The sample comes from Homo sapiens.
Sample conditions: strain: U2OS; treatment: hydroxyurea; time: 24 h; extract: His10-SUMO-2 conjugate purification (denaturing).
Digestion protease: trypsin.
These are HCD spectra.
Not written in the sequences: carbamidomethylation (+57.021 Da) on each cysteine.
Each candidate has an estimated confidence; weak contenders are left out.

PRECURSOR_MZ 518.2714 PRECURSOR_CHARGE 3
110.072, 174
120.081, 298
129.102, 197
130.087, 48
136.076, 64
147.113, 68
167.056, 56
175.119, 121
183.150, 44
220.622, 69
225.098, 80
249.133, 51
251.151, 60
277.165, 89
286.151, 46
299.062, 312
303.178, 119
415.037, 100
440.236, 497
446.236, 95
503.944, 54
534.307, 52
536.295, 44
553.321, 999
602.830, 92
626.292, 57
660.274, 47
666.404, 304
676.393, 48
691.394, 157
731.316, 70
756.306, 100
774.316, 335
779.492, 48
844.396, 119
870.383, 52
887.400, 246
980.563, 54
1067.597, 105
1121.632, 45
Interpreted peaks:
ion	m/z
y(4)	553.321
y(3)	440.236
b(7)	774.316
y(5)	666.404
immonium F	120.081
b(8)	887.400
immonium H	110.072
y(1)	175.119
y(2)	303.178
y(9)	1067.597
b(7)-H2O	756.306
y(10)(2+)	602.830
y(4)(2+)	277.165
int(SH)	225.098
y(3)(2+)	220.622
int(LH)	251.151
y(8)	980.563
y(9)(2+)	534.307
b(8)-NH3	870.383
y(6)	779.492
b(6)	660.274
y(2)-NH3	286.151
y(4)-NH3	536.295
Sequence: [Carbamyl]-AFSHSSNLILHQR
Estimated probability: 99%
Close rivals: -
Molecular formula: C67H105N23O20; Monoisotopic mass: 1551.7906 Da; Error: +1.1 ppm; Backbone bonds with an ion: 10 of 12; Protein: Zinc finger protein with KRAB and SCAN domains 1 (ZKSCAN1, P17029); Organism: Homo sapiens; Measured neutral mass: 1551.792 Da; Stretches of unproven order: A1-S3